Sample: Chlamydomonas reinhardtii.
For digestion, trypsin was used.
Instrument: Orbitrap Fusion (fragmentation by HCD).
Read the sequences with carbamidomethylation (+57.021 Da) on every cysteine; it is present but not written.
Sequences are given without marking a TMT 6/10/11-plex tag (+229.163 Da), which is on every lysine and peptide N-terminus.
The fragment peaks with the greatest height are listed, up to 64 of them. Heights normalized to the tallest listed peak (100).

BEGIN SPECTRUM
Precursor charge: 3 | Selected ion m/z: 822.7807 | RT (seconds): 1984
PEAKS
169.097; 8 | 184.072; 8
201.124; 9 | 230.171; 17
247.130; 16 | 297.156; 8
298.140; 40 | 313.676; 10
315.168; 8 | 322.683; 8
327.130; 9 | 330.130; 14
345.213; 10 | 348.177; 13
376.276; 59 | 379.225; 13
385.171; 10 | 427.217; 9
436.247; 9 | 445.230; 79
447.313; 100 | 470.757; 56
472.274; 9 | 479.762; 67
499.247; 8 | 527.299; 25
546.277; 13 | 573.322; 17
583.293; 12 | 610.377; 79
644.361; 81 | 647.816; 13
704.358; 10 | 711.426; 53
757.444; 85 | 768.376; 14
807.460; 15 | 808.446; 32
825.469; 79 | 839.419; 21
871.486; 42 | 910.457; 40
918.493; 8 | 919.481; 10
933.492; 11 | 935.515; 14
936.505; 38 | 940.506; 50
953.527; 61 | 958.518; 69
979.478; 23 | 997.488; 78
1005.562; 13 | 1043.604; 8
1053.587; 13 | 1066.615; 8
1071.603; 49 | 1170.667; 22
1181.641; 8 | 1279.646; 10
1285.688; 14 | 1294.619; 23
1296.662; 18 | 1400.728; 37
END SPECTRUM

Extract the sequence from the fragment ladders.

The precursor sits at m/z 822.7807 with charge 3+, so the neutral mass is 2465.320 Da.

y ladder (C-terminus first), start = water + proton (19.018):
y1 376.276: +357.258 = K(+229.16)
y2 447.313: +71.037 = A
y3 610.377: +163.064 = Y
y4 711.426: +101.049 = T
y5 825.469: +114.043 = N
y6 953.527: +128.058 = Q
y7 1066.615: +113.088 = L/I
y8 1181.641: +115.026 = D
y9 1296.662: +115.021 = D
Delta (MH+ - last y): 1169.67 = an unassigned stretch

The b ions, taken from the N-terminus, build up from a proton (1.007):
b2 472.274: +471.267 = possibly N + Q, after taking off the terminal +229.16 (order not shown)
b3 573.322: +101.048 = T
b4 644.361: +71.039 = A
b5 757.444: +113.083 = L/I
b6 871.486: +114.042 = N
b7 958.518: +87.032 = S
b8 1071.603: +113.085 = L/I
b9 1170.667: +99.064 = V
b10 1285.688: +115.021 = D
b11 1400.728: +115.040 = D

Result: {471.267}TALNSLVDDLQNTYAK, incomplete where a mass is shown. L = Leu or Ile.

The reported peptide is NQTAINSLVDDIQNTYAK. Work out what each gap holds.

[TMT6plex]-NQ accounts for the 471.267 gap (calc. 471.264).
Its calculated mass is 2465.317 Da, and the precursor gives 2465.320.

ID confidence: 99%
Peaks accounted for: 376.276: y1; 447.313: y2; 610.377: y3; 711.426: y4; 825.469: y5; 953.527: y6; 1066.615: y7; 1181.641: y8; 1296.662: y9; 472.274: b2; 573.322: b3; 644.361: b4; 757.444: b5; 871.486: b6; 958.518: b7; 1071.603: b8; 1170.667: b9; 1285.688: b10; 1400.728: b11; 807.460: y5-H2O; 808.446: y5-NH3; 935.515: y6-H2O; 936.505: y6-NH3; 1279.646: y9-NH3; 940.506: b7-H2O; 1053.587: b8-H2O; 1043.604: a8; 201.124: internal-SL; 297.156: internal-INS-H2O; 315.168: internal-INS; 330.130: internal-VDD; 230.171: cleaved tag